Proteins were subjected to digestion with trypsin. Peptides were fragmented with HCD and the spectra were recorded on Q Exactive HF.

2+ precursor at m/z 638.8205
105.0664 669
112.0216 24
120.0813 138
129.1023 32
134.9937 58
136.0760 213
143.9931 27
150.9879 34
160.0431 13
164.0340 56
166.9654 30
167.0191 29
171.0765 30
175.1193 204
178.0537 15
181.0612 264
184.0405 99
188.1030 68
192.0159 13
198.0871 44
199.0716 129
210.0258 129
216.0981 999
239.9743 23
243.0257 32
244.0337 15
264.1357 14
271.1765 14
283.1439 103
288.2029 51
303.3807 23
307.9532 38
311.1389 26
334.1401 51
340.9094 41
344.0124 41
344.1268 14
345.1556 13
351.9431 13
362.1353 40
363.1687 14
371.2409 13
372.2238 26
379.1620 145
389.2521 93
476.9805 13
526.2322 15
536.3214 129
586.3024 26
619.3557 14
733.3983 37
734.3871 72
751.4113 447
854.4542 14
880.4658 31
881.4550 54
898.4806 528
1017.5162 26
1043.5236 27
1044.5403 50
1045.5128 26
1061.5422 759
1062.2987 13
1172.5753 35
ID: SQYFNTFTLR
Probability correct: 99%
Formula: C59H85N15O17; Monoisotopic mass: 1275.6248 Da; Precursor mass error: +1.3 ppm; Bonds covered: 7 of 9; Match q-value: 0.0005; Neutral mass: 1275.626 Da
Explained peaks:
105.0664 669 unknown
112.0216 24 unknown
120.0813 138 imm(F)
129.1023 32 unknown
134.9937 58 unknown
136.0760 213 imm(Y)
143.9931 27 unknown
150.9879 34 unknown
160.0431 13 unknown
164.0340 56 unknown
166.9654 30 unknown
167.0191 29 unknown
171.0765 30 unknown
175.1193 204 y1
178.0537 15 unknown
181.0612 264 unknown
184.0405 99 unknown
188.1030 68 a2
192.0159 13 unknown
198.0871 44 b2-H2O
199.0716 129 b2-NH3
210.0258 129 unknown
216.0981 999 b2
239.9743 23 unknown
243.0257 32 unknown
244.0337 15 unknown
264.1357 14 unknown
271.1765 14 y2-NH3
283.1439 103 internal-YF-CO
288.2029 51 y2
303.3807 23 unknown
307.9532 38 unknown
311.1389 26 internal-YF
334.1401 51 unknown
340.9094 41 unknown
344.0124 41 unknown
344.1268 14 unknown
345.1556 13 internal-FNT-H2O
351.9431 13 unknown
362.1353 40 b3-NH3
363.1687 14 internal-FNT
371.2409 13 y3-H2O
372.2238 26 y3-NH3
379.1620 145 b3
389.2521 93 y3
476.9805 13 unknown
526.2322 15 b4
536.3214 129 y4
586.3024 26 y9-H2O(2+)
619.3557 14 y5-H2O
733.3983 37 y6-H2O
734.3871 72 y6-NH3
751.4113 447 y6
854.4542 14 unknown
880.4658 31 y7-H2O
881.4550 54 y7-NH3
898.4806 528 y7
1017.5162 26 unknown
1043.5236 27 y8-H2O
1044.5403 50 unknown
1045.5128 26 unknown
1061.5422 759 y8
1062.2987 13 unknown
1172.5753 35 y9-NH3